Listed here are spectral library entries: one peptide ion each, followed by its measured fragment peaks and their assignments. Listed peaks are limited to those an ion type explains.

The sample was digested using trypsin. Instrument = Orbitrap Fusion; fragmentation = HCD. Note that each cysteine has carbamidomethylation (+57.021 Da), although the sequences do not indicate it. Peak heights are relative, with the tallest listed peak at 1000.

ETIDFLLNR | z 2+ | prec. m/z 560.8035
120.0808(227) <Imm-F>|175.1188(178) <y1>|187.1441(140) <int(TI-28)>|201.1231(99) <int(ID-28)>|203.1028(136) <a2>|
213.0871(276) <b2-18>|215.1388(70) <int(TI)>|229.1180(167) <int(ID)>|231.0978(182) <b2>|272.1354(79) <y2-17>|
289.1615(200) <y2>|326.1711(164) <b3-18>|376.1863(90) <int(IDF)>|402.2457(492) <y3>|441.1981(300) <b4-18>|
515.3291(474) <y4>|588.2626(69) <b5-18>|662.3979(665) <y5>|777.4249(1000) <y6>|890.5082(335) <y7>
Chance of being right: 0.99